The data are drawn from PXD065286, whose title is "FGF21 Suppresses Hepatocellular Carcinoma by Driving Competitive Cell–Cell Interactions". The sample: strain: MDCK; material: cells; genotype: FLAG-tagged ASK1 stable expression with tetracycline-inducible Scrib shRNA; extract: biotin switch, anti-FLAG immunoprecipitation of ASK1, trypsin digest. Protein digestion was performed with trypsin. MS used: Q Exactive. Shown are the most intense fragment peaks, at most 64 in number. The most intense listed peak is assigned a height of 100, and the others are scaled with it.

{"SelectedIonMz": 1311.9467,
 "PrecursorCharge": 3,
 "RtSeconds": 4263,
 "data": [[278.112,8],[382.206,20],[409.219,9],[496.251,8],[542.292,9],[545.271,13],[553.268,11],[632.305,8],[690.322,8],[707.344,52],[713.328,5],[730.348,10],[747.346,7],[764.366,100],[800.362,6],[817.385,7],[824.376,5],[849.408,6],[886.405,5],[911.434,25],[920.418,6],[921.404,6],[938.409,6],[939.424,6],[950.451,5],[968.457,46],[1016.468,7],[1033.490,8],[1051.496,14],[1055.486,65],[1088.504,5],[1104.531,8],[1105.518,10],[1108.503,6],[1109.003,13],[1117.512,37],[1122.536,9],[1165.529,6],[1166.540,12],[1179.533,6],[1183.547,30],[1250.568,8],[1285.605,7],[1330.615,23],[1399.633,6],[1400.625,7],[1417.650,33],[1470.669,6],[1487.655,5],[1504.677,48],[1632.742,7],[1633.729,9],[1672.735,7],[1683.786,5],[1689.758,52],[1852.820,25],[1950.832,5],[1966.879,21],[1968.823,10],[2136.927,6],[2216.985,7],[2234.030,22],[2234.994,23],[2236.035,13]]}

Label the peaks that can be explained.
409.219 (y3 +FSR), 496.251 (y4 +S), 553.268 (y5 +G), 707.344 (y7 +PG), 764.366 (y8 +G), 911.434 (y9 +F), 968.457 (y10 +G), 1055.486 (y11 +S), 1183.547 (y12 +Q), 1330.615 (y13 +F), 1417.650 (y14 +S), 1504.677 (y15 +S), 1632.742 (y16 +Q), 1689.758 (y17 +G), 1852.820 (y18 +Y), 1966.879 (y19 +N), 2234.030 (y22 +PGL), 1117.512 (y22 2+), 824.376 (b9), 938.409 (b10 +N), 1051.496 (b11 +L), 1122.536 (b12 +A), 1285.605 (b13 +Y), 1399.633 (b15 +GG), 690.322 (y7-NH3), 747.346 (y8-NH3), 950.451 (y10-H2O), 1165.529 (y12-H2O), 1400.625 (y14-NH3), 1487.655 (y15-NH3), 1672.735 (y17-NH3), 2216.985 (y22-NH3), 1108.503 (y22-H2O 2+), 1109.003 (y22-NH3 2+), 1033.490 (b11-H2O), 1104.531 (b12-H2O), 1105.518 (b12-NH3), 1683.786 (b18-NH3), 278.112 (int(NY)), 382.206 (int(PGLN)), 545.271 (int(PGLNY))

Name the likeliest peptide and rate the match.
  TTSGYSGGLNLAYGGLTSPGLNYGQSSFQSGFGPGGSFSR (99%)

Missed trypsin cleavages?
It has none.